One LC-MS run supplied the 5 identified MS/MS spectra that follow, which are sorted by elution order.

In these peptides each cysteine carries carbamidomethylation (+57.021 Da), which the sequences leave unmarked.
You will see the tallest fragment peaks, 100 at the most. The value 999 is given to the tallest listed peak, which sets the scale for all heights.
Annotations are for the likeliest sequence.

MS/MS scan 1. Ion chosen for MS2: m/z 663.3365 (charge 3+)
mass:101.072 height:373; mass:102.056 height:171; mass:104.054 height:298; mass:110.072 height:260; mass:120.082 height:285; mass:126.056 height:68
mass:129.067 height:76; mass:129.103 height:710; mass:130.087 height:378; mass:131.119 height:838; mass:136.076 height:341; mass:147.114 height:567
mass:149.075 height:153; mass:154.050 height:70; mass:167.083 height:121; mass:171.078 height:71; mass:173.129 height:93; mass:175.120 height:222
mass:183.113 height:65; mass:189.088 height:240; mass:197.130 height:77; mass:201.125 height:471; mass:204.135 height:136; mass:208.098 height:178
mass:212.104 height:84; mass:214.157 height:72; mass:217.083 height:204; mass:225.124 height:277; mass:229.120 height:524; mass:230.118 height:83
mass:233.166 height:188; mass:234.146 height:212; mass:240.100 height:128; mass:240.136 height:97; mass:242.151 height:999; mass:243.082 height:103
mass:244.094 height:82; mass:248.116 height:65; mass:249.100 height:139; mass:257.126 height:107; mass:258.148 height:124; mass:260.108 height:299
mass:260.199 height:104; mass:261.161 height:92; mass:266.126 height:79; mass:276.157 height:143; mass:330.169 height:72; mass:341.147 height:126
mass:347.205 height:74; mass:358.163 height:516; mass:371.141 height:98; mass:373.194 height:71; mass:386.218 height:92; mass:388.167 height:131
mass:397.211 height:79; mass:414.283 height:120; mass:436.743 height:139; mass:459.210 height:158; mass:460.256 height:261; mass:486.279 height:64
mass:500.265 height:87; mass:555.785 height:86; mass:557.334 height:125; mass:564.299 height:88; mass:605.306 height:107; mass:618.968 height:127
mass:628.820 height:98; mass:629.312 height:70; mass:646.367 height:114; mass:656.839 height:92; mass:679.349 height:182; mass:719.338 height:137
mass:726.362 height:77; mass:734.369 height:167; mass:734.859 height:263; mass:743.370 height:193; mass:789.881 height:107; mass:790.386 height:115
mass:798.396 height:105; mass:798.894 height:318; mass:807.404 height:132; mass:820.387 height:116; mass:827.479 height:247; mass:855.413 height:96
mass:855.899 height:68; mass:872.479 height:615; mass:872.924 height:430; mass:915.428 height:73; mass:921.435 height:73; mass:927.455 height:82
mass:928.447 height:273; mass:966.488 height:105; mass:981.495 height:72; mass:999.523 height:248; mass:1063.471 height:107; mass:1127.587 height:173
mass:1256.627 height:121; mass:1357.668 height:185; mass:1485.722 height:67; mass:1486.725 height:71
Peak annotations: 147.11 y1 +K | 276.16 y2 +E | 557.33 y5 +PAL | 827.48 y7 +NR | 999.52 y9 +GD | 500.27 y9²⁺ | 1127.59 y10 +Q | 564.30 y10²⁺ | 1256.63 y11 +E | 628.82 y11²⁺ | 1357.67 y12 +T | 679.35 y12²⁺ | 1485.72 y13 +Q | 743.37 y13²⁺ | 807.40 y14²⁺ +Q | 872.92 y15²⁺ +M | 242.15 b2 +LQ | 373.19 b3 +M | 629.31 b5 +QQ | 129.10 y1-H2O | 130.09 y1-NH3 | 258.15 y2-H2O | 555.79 y10-NH3²⁺ | 734.37 y13-H2O²⁺ | 734.86 y13-NH3²⁺ | 798.40 y14-H2O²⁺ | 798.89 y14-NH3²⁺ | 928.45 y16-NH3²⁺ | 225.12 b2-NH3 | 214.16 a2 | 388.17 int QMQ | 101.07 Imm-Q | 102.06 Imm-E | 104.05 Imm-M | 1486.73 y13 iso1
Match: LQMQQTEQGDNRPALEK selected as M+2
Confidence: almost certain
Source protein: Heat shock protein 78, mitochondrial (HSP78, Q96UX5) | Taxon: Candida albicans

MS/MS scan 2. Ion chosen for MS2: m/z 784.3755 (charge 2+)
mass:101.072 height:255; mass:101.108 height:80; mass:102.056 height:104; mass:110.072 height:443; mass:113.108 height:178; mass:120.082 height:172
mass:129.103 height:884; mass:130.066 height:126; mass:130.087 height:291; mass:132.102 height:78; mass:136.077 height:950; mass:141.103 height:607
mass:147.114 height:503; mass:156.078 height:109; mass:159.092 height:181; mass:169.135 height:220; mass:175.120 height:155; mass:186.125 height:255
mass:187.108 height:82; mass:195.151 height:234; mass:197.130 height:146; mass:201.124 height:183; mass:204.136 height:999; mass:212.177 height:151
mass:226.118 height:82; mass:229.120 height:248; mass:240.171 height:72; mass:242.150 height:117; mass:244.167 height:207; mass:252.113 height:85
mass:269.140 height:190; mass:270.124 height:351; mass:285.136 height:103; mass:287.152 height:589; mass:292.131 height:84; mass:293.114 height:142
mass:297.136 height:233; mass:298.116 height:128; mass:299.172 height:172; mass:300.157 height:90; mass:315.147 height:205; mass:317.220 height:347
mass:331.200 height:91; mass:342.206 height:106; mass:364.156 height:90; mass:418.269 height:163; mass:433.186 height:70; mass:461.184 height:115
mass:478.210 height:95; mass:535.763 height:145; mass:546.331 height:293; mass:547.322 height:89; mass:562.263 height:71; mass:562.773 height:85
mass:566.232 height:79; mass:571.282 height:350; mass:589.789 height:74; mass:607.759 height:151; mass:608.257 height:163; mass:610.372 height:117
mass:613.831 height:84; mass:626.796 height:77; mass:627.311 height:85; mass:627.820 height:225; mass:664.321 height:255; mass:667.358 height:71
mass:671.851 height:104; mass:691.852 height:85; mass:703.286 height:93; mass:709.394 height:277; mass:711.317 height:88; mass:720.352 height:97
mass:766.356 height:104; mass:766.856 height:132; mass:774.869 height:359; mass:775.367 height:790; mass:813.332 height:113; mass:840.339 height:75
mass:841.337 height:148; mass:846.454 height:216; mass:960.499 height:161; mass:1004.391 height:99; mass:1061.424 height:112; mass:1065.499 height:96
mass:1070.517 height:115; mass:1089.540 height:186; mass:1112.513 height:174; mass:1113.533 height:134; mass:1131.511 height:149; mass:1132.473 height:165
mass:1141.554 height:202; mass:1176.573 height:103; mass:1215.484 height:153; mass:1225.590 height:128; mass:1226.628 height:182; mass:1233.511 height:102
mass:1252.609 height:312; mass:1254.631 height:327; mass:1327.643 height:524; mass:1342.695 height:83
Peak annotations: 147.11 y1 +K | 204.14 y2 +G | 317.22 y3 +L | 418.27 y4 +T | 546.33 y6 +GA | 709.39 y7 +Y | 846.45 y8 +H | 960.50 y9 +N | 1089.54 y10 +E | 1252.61 y11 +Y | 315.15 b2 +QW | 478.21 b3 +Y | 129.10 y1-H2O | 130.09 y1-NH3 | 186.13 y2-H2O | 187.11 y2-NH3 | 297.14 b2-H2O | 298.12 b2-NH3 | 461.18 b3-NH3 | 703.29 b5-H2O | 840.34 b6-H2O | 841.34 b6-NH3 | 1004.39 b7-NH3 | 1061.42 b8-NH3 | 566.23 b9-H2O²⁺ | 1233.51 b10-NH3 | 101.07 a1 | 287.15 a2 | 774.87 precursor-H2O²⁺ | 775.37 precursor-NH3²⁺ | 252.11 int NH | 292.13 int YGA | 293.11 int YE | 101.11 Imm-K | 102.06 Imm-E | 110.07 Imm-H | 136.08 Imm-Y | 159.09 Imm-W
Match: QWYENHYGATLGK selected as M+1
Confidence: almost certain
Source protein: Small ribosomal subunit protein eS8 (RPS8A, Q59T44) | Taxon: Candida albicans

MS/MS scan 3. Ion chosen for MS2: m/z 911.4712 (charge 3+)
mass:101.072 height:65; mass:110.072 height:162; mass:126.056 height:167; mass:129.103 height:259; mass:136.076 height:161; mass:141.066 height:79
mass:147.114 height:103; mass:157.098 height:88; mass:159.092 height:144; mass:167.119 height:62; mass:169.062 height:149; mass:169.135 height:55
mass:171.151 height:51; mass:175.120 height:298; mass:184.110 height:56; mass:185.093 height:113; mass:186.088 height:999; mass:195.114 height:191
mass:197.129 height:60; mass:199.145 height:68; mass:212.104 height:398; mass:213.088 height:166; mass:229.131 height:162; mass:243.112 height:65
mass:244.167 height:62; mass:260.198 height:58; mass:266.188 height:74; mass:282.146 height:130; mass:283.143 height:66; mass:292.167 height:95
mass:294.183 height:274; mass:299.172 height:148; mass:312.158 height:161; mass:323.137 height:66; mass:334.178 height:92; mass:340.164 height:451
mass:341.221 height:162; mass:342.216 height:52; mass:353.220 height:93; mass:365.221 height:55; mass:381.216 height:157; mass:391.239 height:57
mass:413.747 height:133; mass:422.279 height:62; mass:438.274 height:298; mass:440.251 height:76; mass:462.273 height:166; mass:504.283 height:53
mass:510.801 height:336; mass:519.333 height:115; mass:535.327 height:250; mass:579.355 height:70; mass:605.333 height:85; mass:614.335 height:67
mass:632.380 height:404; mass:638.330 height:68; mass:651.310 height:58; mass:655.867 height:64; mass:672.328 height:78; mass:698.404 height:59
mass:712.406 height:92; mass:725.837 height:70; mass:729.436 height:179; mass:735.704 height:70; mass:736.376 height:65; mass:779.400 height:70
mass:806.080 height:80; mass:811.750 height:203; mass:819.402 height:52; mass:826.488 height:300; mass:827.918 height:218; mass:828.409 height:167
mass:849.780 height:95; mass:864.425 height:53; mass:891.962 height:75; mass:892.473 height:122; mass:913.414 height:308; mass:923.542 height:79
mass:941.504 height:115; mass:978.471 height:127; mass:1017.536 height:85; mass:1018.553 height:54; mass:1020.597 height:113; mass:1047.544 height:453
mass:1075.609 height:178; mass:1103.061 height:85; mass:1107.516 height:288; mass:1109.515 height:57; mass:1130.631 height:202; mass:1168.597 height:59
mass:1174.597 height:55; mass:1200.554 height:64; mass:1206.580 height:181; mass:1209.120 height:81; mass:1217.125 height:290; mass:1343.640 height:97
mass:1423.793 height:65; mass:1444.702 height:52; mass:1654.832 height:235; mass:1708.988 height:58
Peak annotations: 175.12 y1 +R | 504.28 y4 +TID | 605.33 y5 +T | 864.43 y7 +MQ | 978.47 y8 +N | 1107.52 y9 +E | 1206.58 y10 +V | 1343.64 y11 +H | 672.33 y11²⁺ | 1444.70 y12 +T | 779.40 y13²⁺ +L | 1654.83 y14 +P | 827.92 y14²⁺ | 891.96 y15²⁺ +K | 941.50 y16²⁺ +V | 1047.54 y18²⁺ +PD | 1168.60 y20²⁺ +NQ | 1217.13 y21²⁺ +P | 811.75 y21³⁺ | 186.09 b2 +AN | 299.17 b3 +L | 638.33 b6 +PNQ | 819.40 y14-NH3²⁺ | 1103.06 y19-NH3²⁺ | 169.06 b2-NH3 | 282.15 b3-NH3 | 312.16 int PDV | 340.16 int PNQ | 440.25 int PDVK | 651.31 int PNQPDV | 101.07 Imm-Q | 110.07 Imm-H
Match: ANLPNQPDVKPLTHVENMQTTIDR selected as M+1
Confidence: almost certain
Source protein: GOLD domain-containing protein (CAALFM_C205290CA, Q59ZG1) | Taxon: Candida albicans

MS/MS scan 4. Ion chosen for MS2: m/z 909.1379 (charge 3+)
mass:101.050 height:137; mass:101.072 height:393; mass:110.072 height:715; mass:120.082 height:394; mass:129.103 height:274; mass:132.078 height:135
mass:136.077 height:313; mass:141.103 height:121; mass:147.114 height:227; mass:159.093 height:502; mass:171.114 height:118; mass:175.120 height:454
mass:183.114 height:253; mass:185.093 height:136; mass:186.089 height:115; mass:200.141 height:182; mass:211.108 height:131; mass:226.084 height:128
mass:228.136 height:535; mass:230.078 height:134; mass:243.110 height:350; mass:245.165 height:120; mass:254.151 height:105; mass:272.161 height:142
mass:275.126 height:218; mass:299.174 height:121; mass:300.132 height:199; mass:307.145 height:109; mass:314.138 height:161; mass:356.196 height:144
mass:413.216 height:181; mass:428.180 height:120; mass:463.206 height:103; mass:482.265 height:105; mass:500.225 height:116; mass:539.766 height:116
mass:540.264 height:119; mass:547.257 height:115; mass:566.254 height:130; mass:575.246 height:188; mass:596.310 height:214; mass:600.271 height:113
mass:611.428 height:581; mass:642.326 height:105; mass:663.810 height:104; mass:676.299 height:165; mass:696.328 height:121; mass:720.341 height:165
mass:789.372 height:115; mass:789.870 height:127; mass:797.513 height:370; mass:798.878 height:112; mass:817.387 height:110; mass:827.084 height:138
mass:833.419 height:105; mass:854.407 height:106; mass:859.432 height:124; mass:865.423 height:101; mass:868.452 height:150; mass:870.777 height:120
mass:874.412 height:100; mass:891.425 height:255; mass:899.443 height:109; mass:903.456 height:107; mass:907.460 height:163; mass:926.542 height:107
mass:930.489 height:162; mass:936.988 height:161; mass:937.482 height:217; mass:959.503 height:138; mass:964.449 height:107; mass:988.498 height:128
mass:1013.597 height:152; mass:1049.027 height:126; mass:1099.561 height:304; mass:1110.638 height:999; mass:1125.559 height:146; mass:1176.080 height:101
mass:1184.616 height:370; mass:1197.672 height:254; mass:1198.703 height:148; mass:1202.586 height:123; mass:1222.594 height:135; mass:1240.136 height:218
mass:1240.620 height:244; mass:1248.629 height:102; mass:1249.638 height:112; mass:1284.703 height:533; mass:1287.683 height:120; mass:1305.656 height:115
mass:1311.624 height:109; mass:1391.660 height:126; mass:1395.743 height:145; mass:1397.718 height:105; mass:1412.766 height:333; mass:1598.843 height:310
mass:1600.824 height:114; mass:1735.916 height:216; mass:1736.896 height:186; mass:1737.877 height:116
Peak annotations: 175.12 y1 +R | 611.43 y5 | 797.51 y6 +W | 926.54 y7 +E | 1013.60 y8 +S | 1110.64 y9 +P | 1197.67 y10 +S | 1284.70 y11 +S | 1412.77 y12 +Q | 1598.84 y13 +W | 1735.92 y14 +H | 868.45 y14²⁺ | 936.99 y15²⁺ +H | 1049.03 y17²⁺ +SH | 1099.56 y18²⁺ +T | 1184.62 y20²⁺ +GL | 1248.63 y21²⁺ +Q | 1305.66 y22²⁺ +N | 870.78 y22³⁺ | 228.14 b2 +IN | 356.20 b3 +Q | 413.22 b4 +G | 988.50 b9 | 1125.56 b10 +H | 1311.62 b11 +W | 720.34 b12²⁺ +Q | 899.44 b16²⁺ | 1395.74 y12-NH3 | 859.43 y14-H2O²⁺ | 1176.08 y20-NH3²⁺ | 1240.14 y21-NH3²⁺ | 211.11 b2-NH3 | 833.42 b8-H2O | 798.88 b14-NH3²⁺ | 200.14 a2 | 171.11 int GL | 185.09 int SP | 186.09 int QG | 243.11 int NQ | 254.15 int GLT-H2O | 272.16 int GLT | 275.13 int HH | 299.17 int QGL | 300.13 int NQG | 314.14 int PSE | 463.21 int TSHH | 101.07 Imm-Q | 110.07 Imm-H | 159.09 Imm-W | 937.48 y15²⁺ iso1
Match: INQGLTSHHHWQSSPSEWPLLLR selected as M+2
Confidence: almost certain
Source protein: Dolichyl-phosphate-mannose--protein mannosyltransferase 1 (PMT1, O74189) | Taxon: Candida albicans

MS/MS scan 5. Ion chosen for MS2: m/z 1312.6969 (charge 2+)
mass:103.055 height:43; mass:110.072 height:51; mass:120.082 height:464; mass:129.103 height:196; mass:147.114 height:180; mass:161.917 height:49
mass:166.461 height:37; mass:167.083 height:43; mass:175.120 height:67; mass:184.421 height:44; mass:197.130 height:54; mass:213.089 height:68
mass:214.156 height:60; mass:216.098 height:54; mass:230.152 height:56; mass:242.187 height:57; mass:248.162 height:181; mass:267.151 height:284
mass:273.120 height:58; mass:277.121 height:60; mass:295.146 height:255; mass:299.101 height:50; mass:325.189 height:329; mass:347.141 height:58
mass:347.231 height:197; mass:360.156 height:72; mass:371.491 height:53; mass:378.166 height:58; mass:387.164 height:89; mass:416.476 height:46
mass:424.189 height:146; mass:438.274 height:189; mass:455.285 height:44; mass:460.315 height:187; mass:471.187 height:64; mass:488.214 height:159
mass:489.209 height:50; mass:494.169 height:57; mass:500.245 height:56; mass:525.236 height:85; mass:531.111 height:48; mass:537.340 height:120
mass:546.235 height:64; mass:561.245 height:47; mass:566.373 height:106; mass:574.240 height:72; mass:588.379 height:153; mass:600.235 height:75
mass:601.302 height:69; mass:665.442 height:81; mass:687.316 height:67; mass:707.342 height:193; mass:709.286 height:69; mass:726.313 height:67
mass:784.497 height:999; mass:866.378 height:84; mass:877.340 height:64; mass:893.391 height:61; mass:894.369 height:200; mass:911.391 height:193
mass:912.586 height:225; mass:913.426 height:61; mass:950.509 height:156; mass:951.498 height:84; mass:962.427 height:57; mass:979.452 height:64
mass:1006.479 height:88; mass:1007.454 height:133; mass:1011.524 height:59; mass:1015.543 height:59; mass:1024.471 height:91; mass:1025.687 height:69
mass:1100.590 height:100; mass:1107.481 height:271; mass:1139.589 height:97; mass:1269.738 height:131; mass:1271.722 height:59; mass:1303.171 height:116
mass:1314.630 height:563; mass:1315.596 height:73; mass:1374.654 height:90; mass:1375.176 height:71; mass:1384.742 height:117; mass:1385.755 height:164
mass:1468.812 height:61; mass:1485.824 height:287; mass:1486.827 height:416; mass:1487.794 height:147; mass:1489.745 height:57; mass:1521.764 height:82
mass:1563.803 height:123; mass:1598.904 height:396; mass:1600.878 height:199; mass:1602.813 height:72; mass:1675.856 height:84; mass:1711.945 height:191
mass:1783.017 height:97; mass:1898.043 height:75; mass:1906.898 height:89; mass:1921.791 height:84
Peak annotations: 147.11 y1 +K | 248.16 y2 +T | 347.23 y3 +V | 460.32 y4 +I | 588.38 y5 +Q | 784.50 y7 +PV | 912.59 y8 +K | 1025.69 y9 +L | 1269.74 y11 +DE | 1485.82 y13 +TD | 1598.90 y14 +I | 1783.02 y16 +AI | 295.15 b2 +FF | 424.19 b3 +E | 525.24 b4 +T | 726.31 b6 +NS | 911.39 b8 +NA | 1024.47 b9 +I | 129.10 y1-H2O | 230.15 y2-H2O | 1468.81 y13-NH3 | 709.29 b6-NH3 | 893.39 b8-H2O | 894.37 b8-NH3 | 1006.48 b9-H2O | 1007.45 b9-NH3 | 267.15 a2 | 1303.17 precursor-NH3²⁺ | 197.13 int PV | 216.10 int TN | 242.19 int LK | 273.12 int SNA | 277.12 int FE | 325.19 int PVQ | 360.16 int FET-H2O | 378.17 int FET | 387.16 int NSNA | 438.27 int PVQI | 537.34 int PVQIV | 120.08 Imm-F | 1486.83 y13 iso1
Match: FFETNSNAIITDDELKPVQIVTK selected as M+2
Confidence: almost certain
Source protein: Cystathionine beta-synthase (CYS4, Q59T95) | Taxon: Candida albicans

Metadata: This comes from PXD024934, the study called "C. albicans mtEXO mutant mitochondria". Source organism: Candida albicans. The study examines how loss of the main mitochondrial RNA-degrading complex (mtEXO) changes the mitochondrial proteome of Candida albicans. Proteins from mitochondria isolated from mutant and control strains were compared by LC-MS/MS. Recorded for this sample: material: isolated mitochondria; extract: FASP trypsin digest. Enzyme: trypsin. Fragmentation by HCD; spectra measured on LTQ Orbitrap Elite.